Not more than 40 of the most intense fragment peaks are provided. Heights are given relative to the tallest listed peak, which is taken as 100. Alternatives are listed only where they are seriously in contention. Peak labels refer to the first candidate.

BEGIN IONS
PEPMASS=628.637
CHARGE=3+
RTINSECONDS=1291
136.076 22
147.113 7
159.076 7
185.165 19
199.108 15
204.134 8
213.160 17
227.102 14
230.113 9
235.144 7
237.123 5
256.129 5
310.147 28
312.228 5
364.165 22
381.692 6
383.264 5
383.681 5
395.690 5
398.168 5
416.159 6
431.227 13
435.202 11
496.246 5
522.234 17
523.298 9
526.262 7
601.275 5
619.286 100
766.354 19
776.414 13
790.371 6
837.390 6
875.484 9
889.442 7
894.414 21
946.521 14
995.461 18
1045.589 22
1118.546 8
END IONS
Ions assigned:
147.113  y1 +K
204.134  y2 +G
364.165  y3 +C[+57.0215]
435.202  y4 +A
522.234  y5 +S
619.286  y6 +P
310.147  y6^2
766.354  y7 +F
383.681  y7^2
837.390  y8 +A
894.414  y9 +G
995.461  y10 +T
227.102  b2 +PE
398.168  b4 +GN
526.262  b5 +K
790.371  b7 +TY
395.690  b7^2
889.442  b8 +V
1118.546  b11 +TGA
601.275  y6-18
199.108  a2
256.129  a3
159.076  int. TG
230.113  int. TGA
416.159  int. PSAC[+57.0215]
136.076  immonium Y
Peptide matches:
#1 PEGNKTYVTGAFPSAC[+57.0215]GK (confidence 99%)
Matched intensity: 72%; Peptide ends: one end was not made by the enzyme; Stretches of unproven order: P1-E2, G3-N4, T6-Y7

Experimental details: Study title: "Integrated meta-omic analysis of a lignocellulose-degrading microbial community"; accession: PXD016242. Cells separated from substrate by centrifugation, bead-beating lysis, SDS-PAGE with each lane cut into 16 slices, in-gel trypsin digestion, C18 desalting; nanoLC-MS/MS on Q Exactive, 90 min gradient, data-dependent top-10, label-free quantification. Recorded for this sample: organism: SEM1b microbial consortium (Ruminiclostridium thermocellum, Coprothermobacter proteolyticus, Methanothermobacter thermautotrophicus and others); material: cells from culture; medium: spruce cellulose medium; time: 23 h. Digestion protease: trypsin. The mass spectrometer used was Q Exactive, with HCD as the fragmentation method.